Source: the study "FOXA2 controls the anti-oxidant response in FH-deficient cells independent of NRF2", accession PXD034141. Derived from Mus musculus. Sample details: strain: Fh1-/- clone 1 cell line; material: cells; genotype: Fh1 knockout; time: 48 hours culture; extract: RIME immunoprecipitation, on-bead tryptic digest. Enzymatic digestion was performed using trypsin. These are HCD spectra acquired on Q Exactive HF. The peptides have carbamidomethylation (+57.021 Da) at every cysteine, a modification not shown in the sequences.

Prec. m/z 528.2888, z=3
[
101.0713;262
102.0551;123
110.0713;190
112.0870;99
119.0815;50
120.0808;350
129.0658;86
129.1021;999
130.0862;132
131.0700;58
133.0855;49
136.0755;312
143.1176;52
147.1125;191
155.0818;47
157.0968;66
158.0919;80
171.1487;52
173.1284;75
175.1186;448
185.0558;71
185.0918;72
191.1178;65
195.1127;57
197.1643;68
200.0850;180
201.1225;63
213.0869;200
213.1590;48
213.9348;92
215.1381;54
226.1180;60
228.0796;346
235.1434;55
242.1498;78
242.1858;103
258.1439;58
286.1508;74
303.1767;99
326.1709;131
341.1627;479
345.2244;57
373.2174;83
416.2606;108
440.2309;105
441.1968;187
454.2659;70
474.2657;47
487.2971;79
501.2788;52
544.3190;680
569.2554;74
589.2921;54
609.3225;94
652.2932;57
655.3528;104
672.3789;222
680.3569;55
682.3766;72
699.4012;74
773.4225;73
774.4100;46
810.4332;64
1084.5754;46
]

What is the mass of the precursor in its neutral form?
1581.845 Da, the result of (m/z minus 1.00728) times 3.

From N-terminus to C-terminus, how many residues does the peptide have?
Length: 14 residues.

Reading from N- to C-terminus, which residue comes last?
That is arginine (R).

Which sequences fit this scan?
1) KLPDLDQTQGALQR: 99%

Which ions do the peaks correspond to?
101.07 → Imm-Q
112.09 → Imm-R-NH3
158.09 → y1-NH3
175.12 → y1
242.15 → internal GAL
242.19 → b2
286.15 → y2-NH3
303.18 → y2
326.17 → internal LPD
416.26 → y3
441.20 → internal PDLD
454.27 → b4
487.30 → y4
544.32 → y5
569.26 → internal PDLDQ
655.35 → y6-NH3
672.38 → y6
682.38 → b6
773.42 → y7
810.43 → b7

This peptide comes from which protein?
WD repeat-containing protein 74 (Wdr74, Q8VCG3), residues 359 to 372.

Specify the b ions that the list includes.
b2, b4, b6 and b7.

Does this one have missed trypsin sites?
1 in total, after K1.